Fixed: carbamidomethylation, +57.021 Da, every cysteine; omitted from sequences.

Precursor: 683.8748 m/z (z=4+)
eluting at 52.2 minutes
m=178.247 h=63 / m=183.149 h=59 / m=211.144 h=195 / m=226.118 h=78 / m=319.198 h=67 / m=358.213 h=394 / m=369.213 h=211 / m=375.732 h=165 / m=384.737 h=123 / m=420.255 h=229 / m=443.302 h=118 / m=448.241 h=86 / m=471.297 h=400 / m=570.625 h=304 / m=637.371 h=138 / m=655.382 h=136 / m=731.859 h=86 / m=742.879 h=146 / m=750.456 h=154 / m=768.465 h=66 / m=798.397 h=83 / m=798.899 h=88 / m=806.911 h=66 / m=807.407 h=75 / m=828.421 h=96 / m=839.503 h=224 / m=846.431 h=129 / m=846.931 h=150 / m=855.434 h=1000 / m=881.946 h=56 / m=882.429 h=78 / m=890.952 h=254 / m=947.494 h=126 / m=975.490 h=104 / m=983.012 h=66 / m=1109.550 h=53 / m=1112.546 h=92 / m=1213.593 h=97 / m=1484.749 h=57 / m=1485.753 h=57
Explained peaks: y16++ at 855.434, b4 at 471.297, b3 at 358.213, y16+++ at 570.625, y17++ at 890.952, b8 at 839.503, int. PSLA at 369.213, b2 at 211.144, b7-H2O at 750.456, y16-H2O++ isotope at 846.931, y14++ at 742.879, b6-H2O at 637.371, b6 at 655.382, y16-H2O++ at 846.431, y18++ at 947.494, a4 at 443.302, y9 at 975.490, y11 at 1213.593, y8 at 828.421, y10 at 1112.546, y15-NH3++ isotope at 798.899, y4 at 448.241, y15-NH3++ at 798.397, int. PQ at 226.118, y15++ isotope at 807.407, y3 at 319.198, b7 at 768.465, y15++ at 806.911, y19++ at 983.012, a2 at 183.149, y14 isotope at 1485.753, y14 at 1484.749, y17-H2O++ at 881.946
Peptide matches:
#1 (+26.02)-LAFLPSLALAPQGTITHFGSHVEATK	90%
Modified residues: an acetaldehyde adduct on the N-terminus
Calculated monoisotopic mass: 2731.4697 Da
Mass error: +0.1 ppm
Intensity explained: 87%
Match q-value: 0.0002
Observed mass: 2731.470 Da
Residues the ladder does not order: L1-A2, P5-S6, G13-I15, G19-V22, A24-K26

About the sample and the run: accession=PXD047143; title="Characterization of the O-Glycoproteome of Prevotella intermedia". The material is from Prevotella intermedia ATCC 25611 = DSM 20706. Recorded for this sample: strain: ATCC 25611. The peptides come from proteins digested with trypsin. Analysis was carried out on Orbitrap Fusion Lumos.